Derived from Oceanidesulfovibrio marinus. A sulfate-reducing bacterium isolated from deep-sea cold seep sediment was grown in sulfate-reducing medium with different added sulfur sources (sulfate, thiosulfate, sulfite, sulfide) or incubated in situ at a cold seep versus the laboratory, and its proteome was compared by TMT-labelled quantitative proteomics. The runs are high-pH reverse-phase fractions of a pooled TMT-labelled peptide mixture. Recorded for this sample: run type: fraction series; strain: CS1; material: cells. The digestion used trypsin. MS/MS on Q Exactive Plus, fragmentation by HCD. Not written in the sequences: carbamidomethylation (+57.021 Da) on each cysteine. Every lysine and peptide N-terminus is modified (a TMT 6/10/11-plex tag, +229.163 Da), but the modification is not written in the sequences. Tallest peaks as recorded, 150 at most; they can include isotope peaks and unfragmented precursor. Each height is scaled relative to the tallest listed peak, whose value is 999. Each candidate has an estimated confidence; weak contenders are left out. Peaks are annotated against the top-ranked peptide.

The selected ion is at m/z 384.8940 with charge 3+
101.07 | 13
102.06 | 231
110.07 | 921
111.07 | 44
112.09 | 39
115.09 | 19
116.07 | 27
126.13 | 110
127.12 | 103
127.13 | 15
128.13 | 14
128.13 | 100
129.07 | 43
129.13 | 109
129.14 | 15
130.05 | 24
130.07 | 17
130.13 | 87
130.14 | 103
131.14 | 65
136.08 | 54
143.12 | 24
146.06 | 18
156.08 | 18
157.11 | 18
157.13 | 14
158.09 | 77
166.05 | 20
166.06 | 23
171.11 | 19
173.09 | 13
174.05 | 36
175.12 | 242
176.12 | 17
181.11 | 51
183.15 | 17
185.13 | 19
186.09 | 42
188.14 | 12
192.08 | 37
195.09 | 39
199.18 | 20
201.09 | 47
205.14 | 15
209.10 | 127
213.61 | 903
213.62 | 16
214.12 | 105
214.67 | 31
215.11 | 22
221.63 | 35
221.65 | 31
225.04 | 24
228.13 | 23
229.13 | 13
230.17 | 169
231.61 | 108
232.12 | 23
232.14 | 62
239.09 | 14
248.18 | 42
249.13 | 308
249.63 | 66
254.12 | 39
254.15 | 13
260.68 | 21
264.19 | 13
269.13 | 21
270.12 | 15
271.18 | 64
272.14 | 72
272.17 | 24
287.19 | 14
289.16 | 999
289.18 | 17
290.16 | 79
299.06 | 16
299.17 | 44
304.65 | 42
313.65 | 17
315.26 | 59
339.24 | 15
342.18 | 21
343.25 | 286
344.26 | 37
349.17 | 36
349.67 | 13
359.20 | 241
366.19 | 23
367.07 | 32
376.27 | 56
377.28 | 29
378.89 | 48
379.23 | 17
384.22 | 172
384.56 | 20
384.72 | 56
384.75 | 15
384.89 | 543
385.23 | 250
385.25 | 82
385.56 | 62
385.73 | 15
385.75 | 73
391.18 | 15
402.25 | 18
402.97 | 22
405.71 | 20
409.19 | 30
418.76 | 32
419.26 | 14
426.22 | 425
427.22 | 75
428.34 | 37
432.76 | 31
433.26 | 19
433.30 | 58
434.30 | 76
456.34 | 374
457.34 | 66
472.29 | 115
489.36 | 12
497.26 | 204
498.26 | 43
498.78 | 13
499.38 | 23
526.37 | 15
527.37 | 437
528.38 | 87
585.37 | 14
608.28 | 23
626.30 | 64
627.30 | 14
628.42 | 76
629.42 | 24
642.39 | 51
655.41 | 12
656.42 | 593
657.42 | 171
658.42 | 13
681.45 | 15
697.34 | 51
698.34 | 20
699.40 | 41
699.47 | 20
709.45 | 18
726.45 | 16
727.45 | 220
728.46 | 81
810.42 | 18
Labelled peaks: 102.06 is immonium E; 110.07 is immonium H; 111.07 is immonium H M+1; 112.09 is immonium R-NH3; 126.13 is reporter ion; 127.12 is reporter ion; 127.13 is reporter ion; 128.13 is reporter ion; 128.13 is reporter ion; 129.13 is reporter ion; 129.14 is reporter ion; 130.13 is reporter ion; 130.14 is reporter ion; 131.14 is reporter ion; 157.11 is y1-H2O+; 157.13 is IA-CO internal; 158.09 is y1-NH3+; 173.09 is AE-CO internal; 175.12 is y1+; 176.12 is y1+ M+1; 181.11 is AH-CO internal; 185.13 is IA internal; 195.09 is HG internal; 201.09 is AE internal; 209.10 is AH internal; 213.61 is y4++; 214.12 is y4++ M+1; 215.11 is y2-NH3+; 230.17 is intact tag; 232.14 is y2+; 249.13 is y5++; 249.63 is y5++ M+1; 272.14 is y3-NH3+; 289.16 is y3+; 290.16 is y3+ M+1; 304.65 is y6-H2O++; 313.65 is y6++; 315.26 is a1+; 343.25 is b1+; 344.26 is b1+ M+1; 349.17 is y7++; 349.67 is y7++ M+1; 378.89 is prec-H2O+++; 379.23 is prec-H2O+++ M+1; 384.89 is prec+++; 385.23 is prec+++ M+1; 385.56 is prec+++ M+2; 405.71 is y8++; 409.19 is y4-NH3+; 426.22 is y4+; 427.22 is y4+ M+1; 428.34 is a2+; 432.76 is b6++; 433.26 is b6++ M+1; 456.34 is b2+; 457.34 is b2+ M+1; 497.26 is y5+; 498.26 is y5+ M+1; 499.38 is a3+; 527.37 is b3+; 528.38 is b3+ M+1; 608.28 is y6-H2O+; 626.30 is y6+; 627.30 is y6+ M+1; 628.42 is a4+; 629.42 is a4+ M+1; 656.42 is b4+; 657.42 is b4+ M+1; 658.42 is b4+ M+2; 697.34 is y7+; 698.34 is y7+ M+1; 709.45 is b5-H2O+; 727.45 is b5+; 728.46 is b5+ M+1; 810.42 is y8+
First choice: LIAEAHGGR (confident)
PTMs: only the fixed ones
Calculated mass: 1151.6614 Da
Precursor mass error: -1.1 ppm
Bond coverage: 8 of 8
Observed mass: 1151.660 Da
Residues whose order the peaks leave open: none